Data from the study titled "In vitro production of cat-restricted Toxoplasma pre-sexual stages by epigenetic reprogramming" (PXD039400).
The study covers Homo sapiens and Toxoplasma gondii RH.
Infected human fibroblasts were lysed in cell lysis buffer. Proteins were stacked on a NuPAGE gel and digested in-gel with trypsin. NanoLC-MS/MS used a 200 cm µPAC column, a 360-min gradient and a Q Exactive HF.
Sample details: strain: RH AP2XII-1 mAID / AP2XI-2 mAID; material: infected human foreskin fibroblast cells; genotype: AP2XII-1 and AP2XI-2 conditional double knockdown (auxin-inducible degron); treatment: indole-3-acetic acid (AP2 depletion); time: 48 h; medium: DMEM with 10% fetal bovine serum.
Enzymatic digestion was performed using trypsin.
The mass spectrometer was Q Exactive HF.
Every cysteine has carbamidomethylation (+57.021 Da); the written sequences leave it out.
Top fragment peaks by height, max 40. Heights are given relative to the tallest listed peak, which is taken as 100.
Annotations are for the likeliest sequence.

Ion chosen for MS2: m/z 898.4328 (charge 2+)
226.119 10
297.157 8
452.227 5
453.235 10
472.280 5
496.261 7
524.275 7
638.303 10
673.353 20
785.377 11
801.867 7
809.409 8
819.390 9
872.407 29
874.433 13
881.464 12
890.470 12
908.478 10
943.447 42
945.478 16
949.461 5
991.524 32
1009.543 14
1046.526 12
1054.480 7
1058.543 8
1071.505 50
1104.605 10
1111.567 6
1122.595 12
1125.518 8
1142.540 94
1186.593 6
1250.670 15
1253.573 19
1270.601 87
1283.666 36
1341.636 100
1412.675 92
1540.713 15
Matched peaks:
| m/z | ion |
|---|---|
| 452.227 | y3 +YNR |
| 638.303 | y4 +W |
| 785.377 | y5 +F |
| 872.407 | y6 +S |
| 943.447 | y7 +A |
| 1071.505 | y8 +Q |
| 1142.540 | y9 +A |
| 1270.601 | y10 +Q |
| 1341.636 | y11 +A |
| 1412.675 | y12 +A |
| 819.390 | y14^2 +PQ |
| 1054.480 | y8-NH3 |
| 1125.518 | y9-NH3 |
| 1253.573 | y10-NH3 |
| 226.119 | PQ internal |
| 297.157 | PQA internal |
Best match: ASPQAAQAQASFWYNR
Confidence: confident, 99%
Other contenders: nothing close
Precursor error: +4.0 ppm
Share of listed intensity explained: 66%
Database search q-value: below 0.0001
Source protein: Uncharacterized protein (BN1205_009120, V4Z6P7)
Position in protein: 202-217
Organism: Toxoplasma gondii
Further peaks fit a co-eluting peptide: ILVHSGDSVTIQCPGAIASNPQDVSK [z=3] - y6 673.353, y8 874.433, y10 1058.543, b12 1250.670, y13 1283.666